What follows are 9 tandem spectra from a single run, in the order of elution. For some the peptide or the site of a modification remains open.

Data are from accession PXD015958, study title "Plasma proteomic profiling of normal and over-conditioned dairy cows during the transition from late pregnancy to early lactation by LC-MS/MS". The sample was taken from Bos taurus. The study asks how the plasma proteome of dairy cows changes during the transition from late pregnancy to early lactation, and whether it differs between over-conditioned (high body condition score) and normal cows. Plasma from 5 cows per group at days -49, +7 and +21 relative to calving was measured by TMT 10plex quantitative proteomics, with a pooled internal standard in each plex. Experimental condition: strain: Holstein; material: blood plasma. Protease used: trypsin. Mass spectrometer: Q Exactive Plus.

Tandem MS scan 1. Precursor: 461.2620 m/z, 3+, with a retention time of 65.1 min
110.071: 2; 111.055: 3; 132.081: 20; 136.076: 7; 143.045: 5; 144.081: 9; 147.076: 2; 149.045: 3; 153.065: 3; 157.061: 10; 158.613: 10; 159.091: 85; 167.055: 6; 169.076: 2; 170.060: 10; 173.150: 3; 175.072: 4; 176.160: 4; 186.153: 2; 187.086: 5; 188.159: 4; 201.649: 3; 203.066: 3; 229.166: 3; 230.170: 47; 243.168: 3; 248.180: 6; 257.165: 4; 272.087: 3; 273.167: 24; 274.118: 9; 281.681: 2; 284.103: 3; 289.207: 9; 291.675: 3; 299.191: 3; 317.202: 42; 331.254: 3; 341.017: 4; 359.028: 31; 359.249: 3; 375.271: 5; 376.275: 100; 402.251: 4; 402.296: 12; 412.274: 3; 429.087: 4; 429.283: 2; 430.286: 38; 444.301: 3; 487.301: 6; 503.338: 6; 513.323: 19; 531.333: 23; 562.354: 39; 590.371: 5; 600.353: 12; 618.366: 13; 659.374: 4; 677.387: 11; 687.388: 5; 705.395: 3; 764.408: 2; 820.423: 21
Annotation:
m/z 376.275: y1+ +K(tmt)
m/z 562.354: y2+ +W
m/z 281.681: y2++
m/z 677.387: y3+ +D
m/z 764.408: y4+ +S
m/z 317.202: b1+ +(tmt)-S
m/z 430.286: b2+ +L
m/z 531.333: b3+ +T
m/z 618.366: b4+ +S
m/z 705.395: b5+ +S
m/z 820.423: b6+ +D
m/z 359.249: y1-NH3+
m/z 273.167: y2-NH3++
m/z 659.374: y3-H2O+
m/z 412.274: b2-H2O+
m/z 513.323: b3-H2O+
m/z 600.353: b4-H2O+
m/z 687.388: b5-H2O+
m/z 289.207: a1+
m/z 503.338: a3+
m/z 590.371: a4+
m/z 147.076: internal-SS-CO
m/z 157.061: internal-SS-H2O
m/z 175.072: internal-SS
m/z 203.066: internal-SD
m/z 159.091: W immonium
m/z 230.170: intact tag
Best candidate: (tmt)-SLTSSDWK(tmt)
ID confidence: 0.99

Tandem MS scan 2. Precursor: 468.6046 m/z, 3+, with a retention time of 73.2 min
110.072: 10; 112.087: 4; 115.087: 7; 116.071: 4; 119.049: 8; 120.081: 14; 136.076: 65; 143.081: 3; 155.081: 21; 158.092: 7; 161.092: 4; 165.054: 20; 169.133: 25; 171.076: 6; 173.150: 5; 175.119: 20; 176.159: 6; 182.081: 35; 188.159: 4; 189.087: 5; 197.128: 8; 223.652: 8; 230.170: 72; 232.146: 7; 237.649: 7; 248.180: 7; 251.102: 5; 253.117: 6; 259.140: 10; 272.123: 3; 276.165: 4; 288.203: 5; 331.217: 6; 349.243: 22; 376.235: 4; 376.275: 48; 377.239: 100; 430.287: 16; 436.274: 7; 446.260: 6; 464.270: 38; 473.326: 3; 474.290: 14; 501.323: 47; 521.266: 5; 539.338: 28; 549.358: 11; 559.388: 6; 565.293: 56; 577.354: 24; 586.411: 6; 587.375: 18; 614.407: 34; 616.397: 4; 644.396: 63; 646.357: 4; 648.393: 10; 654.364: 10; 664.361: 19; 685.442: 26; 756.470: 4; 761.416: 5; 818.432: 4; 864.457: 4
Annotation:
m/z 376.275: y1+ +K(tmt)
m/z 539.338: y2+ +Y
m/z 654.364: y3+ +D
m/z 377.239: b1+ +(tmt)-F
m/z 464.270: b2+ +S
m/z 577.354: b3+ +I
m/z 648.393: b4+ +A
m/z 446.260: b2-H2O+
m/z 349.243: a1+
m/z 436.274: a2+
m/z 549.358: a3+
m/z 120.081: F immonium
m/z 136.076: Y immonium
m/z 230.170: intact tag
Best candidate: (tmt)-FSIATDYK(tmt) selected as M+1
ID confidence: 0.99

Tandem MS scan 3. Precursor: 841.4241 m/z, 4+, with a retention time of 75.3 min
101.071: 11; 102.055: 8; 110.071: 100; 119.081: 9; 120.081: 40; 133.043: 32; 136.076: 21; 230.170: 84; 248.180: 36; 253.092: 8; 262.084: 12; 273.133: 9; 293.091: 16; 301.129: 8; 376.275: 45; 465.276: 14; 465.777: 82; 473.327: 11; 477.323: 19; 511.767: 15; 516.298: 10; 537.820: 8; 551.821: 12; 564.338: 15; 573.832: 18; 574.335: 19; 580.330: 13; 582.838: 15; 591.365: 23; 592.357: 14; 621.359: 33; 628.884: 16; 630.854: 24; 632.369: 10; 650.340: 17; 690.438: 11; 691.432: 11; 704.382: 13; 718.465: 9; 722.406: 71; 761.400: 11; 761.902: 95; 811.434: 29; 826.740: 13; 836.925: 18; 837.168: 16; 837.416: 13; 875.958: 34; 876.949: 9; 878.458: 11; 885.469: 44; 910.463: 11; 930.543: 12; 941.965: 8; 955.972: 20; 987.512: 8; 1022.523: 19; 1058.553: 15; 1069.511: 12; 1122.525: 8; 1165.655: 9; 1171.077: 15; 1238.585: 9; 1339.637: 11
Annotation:
m/z 376.275: y1+ +K(tmt)
m/z 564.338: y3+ +GM
m/z 621.359: y4+ +G
m/z 722.406: y5+ +T
m/z 885.469: y6+ +Y
m/z 1022.523: y7+ +H
m/z 511.767: y7++
m/z 1339.637: y10+ +TTD
m/z 718.465: b2+ +(tmt)-MK(tmt)
m/z 930.543: b4+ +PD
m/z 465.777: b4++
m/z 516.298: b5++ +T
m/z 551.821: b6++ +A
m/z 580.330: b7++ +G
m/z 630.854: b8++ +T
m/z 704.382: b9++ +F
m/z 761.902: b10++ +D
m/z 811.434: b11++ +V
m/z 875.958: b12++ +E
m/z 955.972: b13++ +C(cam)
m/z 1171.077: b17++
m/z 826.740: b18+++ +H
m/z 836.925: precursor-H2O++++
m/z 837.168: precursor-NH3++++
m/z 253.092: internal-DH
m/z 273.133: internal-HY-CO
m/z 301.129: internal-HY
m/z 102.055: E immonium
m/z 110.071: H immonium
m/z 120.081: F immonium
m/z 133.043: C(cam) immonium
m/z 136.076: Y immonium
m/z 230.170: intact tag
m/z 837.416: precursor-NH3++++ isotope
Best candidate: (tmt)-MK(tmt)PDTAGTFDVEC(cam)LTTDHYTGGMK(tmt)
ID confidence: 0.99

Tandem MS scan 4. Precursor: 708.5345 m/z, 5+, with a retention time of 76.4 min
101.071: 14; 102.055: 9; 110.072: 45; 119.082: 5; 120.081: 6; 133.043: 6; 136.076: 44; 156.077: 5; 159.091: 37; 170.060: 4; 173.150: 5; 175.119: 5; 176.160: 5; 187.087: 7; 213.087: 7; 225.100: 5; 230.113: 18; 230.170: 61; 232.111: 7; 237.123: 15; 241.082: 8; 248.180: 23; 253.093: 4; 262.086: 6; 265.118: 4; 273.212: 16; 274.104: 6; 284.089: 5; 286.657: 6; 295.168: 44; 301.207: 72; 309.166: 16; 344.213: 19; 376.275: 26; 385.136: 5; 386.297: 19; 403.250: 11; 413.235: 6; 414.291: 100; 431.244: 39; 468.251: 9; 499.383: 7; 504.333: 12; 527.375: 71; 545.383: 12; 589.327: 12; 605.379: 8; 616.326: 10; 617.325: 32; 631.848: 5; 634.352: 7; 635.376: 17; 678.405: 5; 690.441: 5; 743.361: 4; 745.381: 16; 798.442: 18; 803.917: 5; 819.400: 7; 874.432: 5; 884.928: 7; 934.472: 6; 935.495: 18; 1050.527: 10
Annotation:
m/z 376.275: y1+ +K(tmt)
m/z 504.333: y2+ +Q
m/z 605.379: y3+ +T
m/z 803.917: y11++
m/z 344.213: b1+ +(tmt)-N
m/z 431.244: b2+ +S
m/z 617.325: b3+ +W
m/z 745.381: b4+ +Q
m/z 874.432: b5+ +E
m/z 413.235: b2-H2O+
m/z 403.250: a2+
m/z 589.327: a3+
m/z 274.104: internal-GDT
m/z 101.071: Q immonium
m/z 102.055: E immonium
m/z 110.072: H immonium
m/z 133.043: C(cam) immonium
m/z 136.076: Y immonium
m/z 159.091: W immonium
m/z 230.170: intact tag
Best candidate: (tmt)-NSWQEGDTYTC(cam)VVM(diox)HEALHNHYTQK(tmt)
ID confidence: 0.35

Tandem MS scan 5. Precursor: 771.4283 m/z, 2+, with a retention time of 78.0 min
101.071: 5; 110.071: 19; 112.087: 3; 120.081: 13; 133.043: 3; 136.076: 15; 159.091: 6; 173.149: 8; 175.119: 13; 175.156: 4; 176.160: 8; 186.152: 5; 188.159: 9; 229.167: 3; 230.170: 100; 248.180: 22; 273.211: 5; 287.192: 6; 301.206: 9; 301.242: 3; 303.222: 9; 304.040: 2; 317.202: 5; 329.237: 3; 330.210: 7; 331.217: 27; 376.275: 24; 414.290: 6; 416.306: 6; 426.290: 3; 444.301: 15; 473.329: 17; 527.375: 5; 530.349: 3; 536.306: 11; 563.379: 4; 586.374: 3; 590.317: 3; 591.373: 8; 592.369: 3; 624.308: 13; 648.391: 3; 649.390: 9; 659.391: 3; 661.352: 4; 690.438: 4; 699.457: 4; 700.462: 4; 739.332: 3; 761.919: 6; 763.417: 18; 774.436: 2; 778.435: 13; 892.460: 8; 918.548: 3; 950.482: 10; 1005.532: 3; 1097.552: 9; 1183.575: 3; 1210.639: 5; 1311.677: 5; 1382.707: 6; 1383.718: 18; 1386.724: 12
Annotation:
m/z 175.119: y1+ +R
m/z 624.308: y5+
m/z 739.332: y6+ +N(deam)
m/z 301.206: b1+ +(tmt)-A
m/z 414.290: b2+ +I
m/z 527.375: b3+ +L
m/z 690.438: b4+ +Y
m/z 918.548: b6+ +LN(deam)
m/z 273.211: a1+
m/z 101.071: Q immonium
m/z 112.087: R-NH3 immonium
m/z 136.076: Y immonium
m/z 230.170: intact tag
Best candidate: (tmt)-AILYLN(deam)TGYQR
ID confidence: 0.85

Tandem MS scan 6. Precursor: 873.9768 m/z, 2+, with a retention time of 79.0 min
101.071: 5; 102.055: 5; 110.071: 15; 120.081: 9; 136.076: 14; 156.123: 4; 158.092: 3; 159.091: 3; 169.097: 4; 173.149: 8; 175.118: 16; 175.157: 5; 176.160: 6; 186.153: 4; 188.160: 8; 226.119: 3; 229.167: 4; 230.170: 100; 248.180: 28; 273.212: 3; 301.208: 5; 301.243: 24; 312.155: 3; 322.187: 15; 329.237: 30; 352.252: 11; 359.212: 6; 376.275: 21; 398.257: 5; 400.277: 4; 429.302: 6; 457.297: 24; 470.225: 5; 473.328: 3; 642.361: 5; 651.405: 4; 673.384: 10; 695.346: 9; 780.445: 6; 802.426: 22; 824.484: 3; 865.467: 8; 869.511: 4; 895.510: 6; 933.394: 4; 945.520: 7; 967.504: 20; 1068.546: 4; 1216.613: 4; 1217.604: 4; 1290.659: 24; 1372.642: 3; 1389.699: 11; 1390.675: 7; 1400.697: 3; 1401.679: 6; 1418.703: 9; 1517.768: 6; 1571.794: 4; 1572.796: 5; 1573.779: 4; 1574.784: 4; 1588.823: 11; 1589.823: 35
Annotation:
m/z 376.275: y1+ +K(tmt)
m/z 651.405: y3+ +FQ
m/z 802.426: y4+ +E(na)
m/z 1290.659: y8+
m/z 1418.703: y9+ +Q
m/z 329.237: b1+ +(tmt)-V
m/z 457.297: b2+ +Q
m/z 945.520: b6+
m/z 1400.697: y9-H2O+
m/z 1401.679: y9-NH3+
m/z 301.243: a1+
m/z 429.302: a2+
m/z 865.467: precursor-NH3++
m/z 101.071: Q immonium
m/z 120.081: F immonium
m/z 136.076: Y immonium
m/z 230.170: intact tag
Best candidate: (tmt)-VQPYLDEFQK(tmt) with a sodium ion in place of a proton (+21.982 Da); the site is not settled
ID confidence: 0.90

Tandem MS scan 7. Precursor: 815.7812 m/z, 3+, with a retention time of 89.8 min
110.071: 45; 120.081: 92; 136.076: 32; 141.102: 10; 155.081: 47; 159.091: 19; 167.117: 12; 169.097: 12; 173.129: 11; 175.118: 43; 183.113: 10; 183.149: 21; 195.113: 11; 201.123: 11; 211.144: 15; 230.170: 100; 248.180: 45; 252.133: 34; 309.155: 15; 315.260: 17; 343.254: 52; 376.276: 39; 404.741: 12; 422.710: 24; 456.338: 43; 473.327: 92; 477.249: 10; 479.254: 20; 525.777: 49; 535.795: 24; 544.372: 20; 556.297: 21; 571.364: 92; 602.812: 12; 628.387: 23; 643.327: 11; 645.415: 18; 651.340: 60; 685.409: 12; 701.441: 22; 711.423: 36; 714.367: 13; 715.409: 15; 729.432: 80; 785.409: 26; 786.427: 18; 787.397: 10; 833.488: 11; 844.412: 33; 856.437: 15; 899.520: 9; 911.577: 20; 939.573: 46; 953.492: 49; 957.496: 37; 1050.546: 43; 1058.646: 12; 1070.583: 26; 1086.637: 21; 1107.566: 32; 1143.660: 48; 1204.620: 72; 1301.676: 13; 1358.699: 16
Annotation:
m/z 175.118: y1+ +R
m/z 556.297: y4+ +PFH
m/z 643.327: y5+ +S
m/z 714.367: y6+ +A
m/z 785.409: y7+ +A
m/z 856.437: y8+ +A
m/z 953.492: y9+ +P
m/z 477.249: y9++
m/z 1050.546: y10+ +P
m/z 525.777: y10++
m/z 1107.566: y11+ +G
m/z 1204.620: y12+ +P
m/z 602.812: y12++
m/z 1301.676: y13+ +P
m/z 651.340: y13++
m/z 1358.699: y14+ +G
m/z 343.254: b1+ +(tmt)-L
m/z 456.338: b2+ +L
m/z 571.364: b3+ +N(deam)
m/z 628.387: b4+ +G
m/z 729.432: b5+ +T
m/z 939.573: b7+ +PL
m/z 1086.637: b8+ +F
m/z 1143.660: b9+ +G
m/z 711.423: b5-H2O+
m/z 315.260: a1+
m/z 701.441: a5+
m/z 911.577: a7+
m/z 1058.646: a8+
m/z 141.102: internal-PA-CO
m/z 155.081: internal-GP
m/z 167.117: internal-PP-CO
m/z 169.097: internal-PA
m/z 183.149: internal-PL-CO
m/z 195.113: internal-PP
m/z 211.144: internal-PL
m/z 252.133: internal-GPP
m/z 309.155: internal-GPPG
m/z 110.071: H immonium
m/z 120.081: F immonium
m/z 230.170: intact tag
Best candidate: (tmt)-LLN(deam)GTPLFGPPGPPAAASPFHR selected as M+1
ID confidence: 0.90

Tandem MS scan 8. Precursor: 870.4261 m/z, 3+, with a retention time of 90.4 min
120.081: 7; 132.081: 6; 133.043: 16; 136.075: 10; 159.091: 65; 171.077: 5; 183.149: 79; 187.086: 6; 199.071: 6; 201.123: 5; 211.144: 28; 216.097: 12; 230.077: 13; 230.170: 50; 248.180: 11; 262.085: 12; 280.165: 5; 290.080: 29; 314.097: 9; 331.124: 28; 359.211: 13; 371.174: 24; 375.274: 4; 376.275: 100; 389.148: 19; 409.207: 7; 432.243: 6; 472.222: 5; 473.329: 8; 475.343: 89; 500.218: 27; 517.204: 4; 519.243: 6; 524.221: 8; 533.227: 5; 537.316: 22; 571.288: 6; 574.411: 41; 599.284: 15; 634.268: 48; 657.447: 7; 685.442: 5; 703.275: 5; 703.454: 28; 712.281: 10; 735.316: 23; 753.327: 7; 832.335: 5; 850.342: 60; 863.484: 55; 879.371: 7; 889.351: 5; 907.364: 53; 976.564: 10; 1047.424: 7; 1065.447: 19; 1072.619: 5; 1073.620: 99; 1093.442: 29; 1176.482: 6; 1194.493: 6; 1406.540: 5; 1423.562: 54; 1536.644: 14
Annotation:
m/z 376.275: y1+ +K(tmt)
m/z 475.343: y2+ +V
m/z 574.411: y3+ +V
m/z 703.454: y4+ +E
m/z 863.484: y5+ +C(cam)
m/z 432.243: y5++
m/z 976.564: y6+ +I
m/z 1073.620: y7+ +P
m/z 537.316: y7++
m/z 359.211: b1+ +(tmt)-E
m/z 519.243: b2+ +C(cam)
m/z 634.268: b3+ +D
m/z 735.316: b4+ +T
m/z 850.342: b5+ +N(deam)
m/z 907.364: b6+ +G
m/z 1093.442: b7+ +W
m/z 1194.493: b8+ +T
m/z 1423.562: b10+ +ND
m/z 1536.644: b11+ +I
m/z 685.442: y4-H2O+
m/z 832.335: b5-H2O+
m/z 889.351: b6-H2O+
m/z 1176.482: b8-H2O+
m/z 1406.540: b10-NH3+
m/z 879.371: a6+
m/z 1065.447: a7+
m/z 183.149: internal-IP-CO
m/z 211.144: internal-IP
m/z 216.097: internal-TN
m/z 230.077: internal-ND
m/z 262.085: internal-C(cam)E-CO
m/z 290.080: internal-C(cam)E
m/z 331.124: internal-TND
m/z 371.174: internal-PIC(cam)
m/z 389.148: internal-C(cam)EV
m/z 500.218: internal-PIC(cam)E
m/z 517.204: internal-WTND
m/z 599.284: internal-PIC(cam)EV
m/z 133.043: C(cam) immonium
m/z 159.091: W immonium
m/z 230.170: intact tag
Best candidate: (tmt)-EC(cam)DTN(deam)GWTNDIPIC(cam)EVVK(tmt)
ID confidence: 0.99

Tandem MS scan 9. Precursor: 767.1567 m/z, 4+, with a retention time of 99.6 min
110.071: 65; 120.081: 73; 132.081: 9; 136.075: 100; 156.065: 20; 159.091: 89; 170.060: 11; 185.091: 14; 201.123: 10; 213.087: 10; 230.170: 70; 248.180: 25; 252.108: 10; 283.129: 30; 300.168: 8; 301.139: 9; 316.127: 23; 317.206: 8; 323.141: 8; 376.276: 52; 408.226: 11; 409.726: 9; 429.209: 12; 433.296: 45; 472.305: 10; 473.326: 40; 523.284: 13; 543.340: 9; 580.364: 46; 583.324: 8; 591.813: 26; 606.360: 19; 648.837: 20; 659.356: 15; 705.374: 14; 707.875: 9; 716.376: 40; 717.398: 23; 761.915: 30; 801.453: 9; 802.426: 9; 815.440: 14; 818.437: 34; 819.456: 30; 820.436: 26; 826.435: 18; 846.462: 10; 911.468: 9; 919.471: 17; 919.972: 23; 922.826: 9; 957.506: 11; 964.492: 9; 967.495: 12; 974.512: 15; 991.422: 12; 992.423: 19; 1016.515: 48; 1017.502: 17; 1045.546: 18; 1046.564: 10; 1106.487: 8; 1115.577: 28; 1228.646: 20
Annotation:
m/z 376.276: y1+ +K(tmt)
m/z 433.296: y2+ +G
m/z 580.364: y3+ +F
m/z 846.462: y5+ +EH
m/z 974.512: y6+ +Q
m/z 1045.546: y7+ +A
m/z 523.284: y7++
m/z 591.813: y8++ +H
m/z 648.837: y9++ +N
m/z 705.374: y10++ +L
m/z 761.915: y11++ +L
m/z 826.435: y12++ +E
m/z 919.471: y13++ +W
m/z 1016.515: b7+
m/z 1115.577: b8+ +V
m/z 1228.646: b9+ +I
m/z 707.875: b10++ +W
m/z 1046.564: b16++
m/z 957.506: y6-NH3+
m/z 967.495: y14-NH3++
m/z 820.436: b12-NH3++
m/z 252.108: internal-NH
m/z 300.168: internal-IW
m/z 316.127: internal-WE
m/z 429.209: internal-IWE
m/z 110.071: H immonium
m/z 120.081: F immonium
m/z 159.091: W immonium
m/z 230.170: intact tag
m/z 919.972: y13++ isotope
Best candidate: (tmt)-TVGGK(succ)EDVIWELLNHAQEHFGK(tmt)
ID confidence: 0.90